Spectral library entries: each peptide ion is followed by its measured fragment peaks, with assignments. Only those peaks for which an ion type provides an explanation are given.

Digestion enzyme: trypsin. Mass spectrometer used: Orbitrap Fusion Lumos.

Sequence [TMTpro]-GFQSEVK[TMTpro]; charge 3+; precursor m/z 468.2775
peak 120.080 12 [Imm-F]
peak 217.081 3 [internal SE]
peak 226.164 3 [y1^2]
peak 305.214 19 [cleaved tag]
peak 362.235 45 [b1]
peak 451.320 100 [y1]
peak 481.308 14 [a2]
peak 509.303 58 [b2]
peak 550.387 41 [y2]
peak 609.366 8 [a3]
peak 637.362 22 [b3]
peak 679.431 4 [y3]
peak 706.384 19 [b4-H2O]
peak 724.392 16 [b4]
peak 766.461 7 [y4]
peak 836.414 4 [b5-NH3]
peak 853.432 14 [b5]
Probability: 99%

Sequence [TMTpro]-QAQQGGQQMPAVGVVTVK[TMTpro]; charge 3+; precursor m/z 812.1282
peak 141.102 8 [internal PA-CO]
peak 169.097 22 [internal PA]
peak 186.087 8 [internal QG]
peak 243.108 16 [internal QGG]
peak 256.165 5 [internal VGV]
peak 257.124 8 [internal QQ]
peak 268.165 16 [internal PAV]
peak 300.137 9 [internal MPA]
peak 305.214 8 [cleaved tag]
peak 325.185 25 [internal PAVG]
peak 371.166 15 [internal QQGG]
peak 424.254 25 [internal PAVGV]
peak 433.272 28 [b1]
peak 451.319 100 [y1]
peak 504.309 23 [b2]
peak 550.387 47 [y2]
peak 587.378 8 [y9^2]
peak 632.368 61 [b3]
peak 651.434 81 [y3]
peak 750.502 70 [y4]
peak 760.424 52 [b4]
peak 817.445 22 [b5]
peak 849.575 13 [y5]
peak 874.467 26 [b6]
peak 906.591 49 [y6]
peak 974.535 4 [a7]
peak 1002.526 37 [b7]
peak 1005.663 8 [y7]
peak 1102.592 5 [a8]
peak 1113.565 5 [b8-NH3]
peak 1130.584 47 [b8]
peak 1173.750 27 [y9]
peak 1233.630 7 [a9]
peak 1261.623 52 [b9]
Probability: 99%

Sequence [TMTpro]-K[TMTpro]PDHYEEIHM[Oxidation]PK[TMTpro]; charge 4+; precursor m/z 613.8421
peak 110.071 26 [Imm-H]
peak 305.215 12 [cleaved tag]
peak 369.263 13 [b1^2]
peak 417.240 10 [b5^3]
peak 451.321 25 [y1]
peak 475.302 22 [b3^2]
peak 503.272 39 [b7^3]
peak 540.964 12 [b8^3]
peak 543.831 20 [b4^2]
peak 548.373 100 [y2]
peak 586.655 15 [b9^3]
peak 631.411 17 [y3-CH4SO]
peak 689.885 17 [b6^2]
peak 754.407 50 [b7^2]
peak 810.947 28 [b8^2]
peak 949.599 7 [b3]
Probability: 99%

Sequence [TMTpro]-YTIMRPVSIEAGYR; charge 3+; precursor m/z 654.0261
peak 175.119 37 [y1]
peak 284.160 8 [internal PVS]
peak 305.215 6 [cleaved tag]
peak 321.155 8 [y2-NH3]
peak 378.178 14 [y3-NH3]
peak 395.202 7 [y3]
peak 440.283 6 [a1]
peak 449.215 7 [y4-NH3]
peak 466.240 62 [y4]
peak 468.276 17 [b1]
peak 485.280 22 [b5^2]
peak 565.798 6 [y10-NH3^2]
peak 569.325 32 [b2]
peak 595.281 14 [y5]
peak 648.354 10 [precursor-NH3^3]
peak 682.408 34 [b3]
peak 708.366 11 [y6]
peak 747.917 31 [b10^2]
peak 795.397 36 [y7]
peak 811.948 29 [b12^2]
peak 813.442 15 [b4]
peak 894.464 24 [y8]
peak 991.518 100 [y9]
peak 1130.593 12 [y10-NH3]
peak 1261.639 16 [y11-NH3]
peak 1475.757 14 [y13-NH3]
Probability: 99%

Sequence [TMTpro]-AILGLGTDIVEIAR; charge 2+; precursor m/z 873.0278
peak 305.214 31 [cleaved tag]
peak 359.238 21 [y3]
peak 376.252 99 [b1]
peak 489.336 85 [b2]
peak 602.419 52 [b3]
peak 659.445 21 [b4]
peak 700.436 100 [y6]
peak 772.523 22 [b5]
peak 864.033 24 [precursor-H2O^2]
peak 973.527 31 [y9]
peak 1045.620 37 [b8]
peak 1086.609 24 [y10]
peak 1143.636 67 [y11]
peak 1256.716 90 [y12]
peak 1369.802 76 [y13]
Probability: 99%